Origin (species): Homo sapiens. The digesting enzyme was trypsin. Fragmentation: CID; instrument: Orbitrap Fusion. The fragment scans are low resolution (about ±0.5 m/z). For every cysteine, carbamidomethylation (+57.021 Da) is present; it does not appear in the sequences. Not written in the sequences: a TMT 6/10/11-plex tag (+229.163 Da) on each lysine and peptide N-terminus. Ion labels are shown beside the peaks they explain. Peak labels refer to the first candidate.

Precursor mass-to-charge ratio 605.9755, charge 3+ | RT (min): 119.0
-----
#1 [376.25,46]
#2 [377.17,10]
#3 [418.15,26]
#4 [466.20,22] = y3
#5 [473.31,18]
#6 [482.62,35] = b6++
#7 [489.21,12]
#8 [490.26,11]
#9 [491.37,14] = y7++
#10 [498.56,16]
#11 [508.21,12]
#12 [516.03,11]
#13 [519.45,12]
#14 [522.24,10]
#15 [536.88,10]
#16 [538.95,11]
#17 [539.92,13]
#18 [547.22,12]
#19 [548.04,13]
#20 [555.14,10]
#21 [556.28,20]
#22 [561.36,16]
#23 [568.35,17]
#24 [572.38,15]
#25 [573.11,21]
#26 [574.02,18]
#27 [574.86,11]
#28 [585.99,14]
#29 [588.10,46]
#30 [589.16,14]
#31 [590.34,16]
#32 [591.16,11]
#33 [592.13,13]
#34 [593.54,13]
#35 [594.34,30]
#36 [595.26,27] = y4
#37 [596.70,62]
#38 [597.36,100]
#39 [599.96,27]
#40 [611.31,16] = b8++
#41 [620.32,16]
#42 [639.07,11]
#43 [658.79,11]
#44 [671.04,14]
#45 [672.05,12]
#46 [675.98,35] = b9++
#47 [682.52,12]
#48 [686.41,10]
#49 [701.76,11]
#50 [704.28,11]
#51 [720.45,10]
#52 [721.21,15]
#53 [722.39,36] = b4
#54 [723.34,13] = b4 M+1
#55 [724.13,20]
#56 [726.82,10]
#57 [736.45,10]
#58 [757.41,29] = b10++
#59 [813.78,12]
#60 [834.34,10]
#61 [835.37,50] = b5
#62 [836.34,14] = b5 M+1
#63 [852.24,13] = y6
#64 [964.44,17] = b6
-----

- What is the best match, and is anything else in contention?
  - TMFILEQEEYQR	confident, 99%